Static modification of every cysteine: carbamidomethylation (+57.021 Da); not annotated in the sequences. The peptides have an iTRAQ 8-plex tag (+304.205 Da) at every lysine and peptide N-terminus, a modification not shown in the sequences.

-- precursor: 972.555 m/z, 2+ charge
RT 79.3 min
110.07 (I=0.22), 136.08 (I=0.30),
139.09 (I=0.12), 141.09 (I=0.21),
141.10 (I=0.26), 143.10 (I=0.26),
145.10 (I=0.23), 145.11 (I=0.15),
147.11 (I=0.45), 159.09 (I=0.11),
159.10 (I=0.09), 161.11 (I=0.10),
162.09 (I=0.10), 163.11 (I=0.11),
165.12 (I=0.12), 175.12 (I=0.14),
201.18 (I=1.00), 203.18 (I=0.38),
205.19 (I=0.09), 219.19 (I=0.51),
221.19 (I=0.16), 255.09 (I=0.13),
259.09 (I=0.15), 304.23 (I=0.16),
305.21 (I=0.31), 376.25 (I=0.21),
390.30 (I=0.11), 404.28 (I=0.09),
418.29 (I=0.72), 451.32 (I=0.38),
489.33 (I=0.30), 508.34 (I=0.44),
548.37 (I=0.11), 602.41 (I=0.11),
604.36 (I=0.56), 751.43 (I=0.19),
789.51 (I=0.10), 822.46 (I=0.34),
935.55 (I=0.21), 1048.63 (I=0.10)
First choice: LADFALLCLDGK (0.99)
Formula: C74[13C]14H146N20[15N]2O24S
Intensity explained: 37%
Cleavages seen: 9 of 11
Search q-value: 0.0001
Source protein: Lactotransferrin (LTF, P02788)
Residues: 587-598
Observed mass: 1943.095 Da
Annotated peaks: 305.21 = whole tag, 390.30 = a1, 418.29 = b1, 451.32 = y1, 489.33 = b2, 508.34 = y2, 604.36 = b3, 751.43 = b4, 822.46 = b5, 935.55 = b6, 1048.63 = b7

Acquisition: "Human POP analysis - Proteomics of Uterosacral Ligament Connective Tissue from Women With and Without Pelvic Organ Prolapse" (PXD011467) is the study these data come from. Sampled organism(s): Homo sapiens. The sample was digested using trypsin. Which instrument? Q Exactive.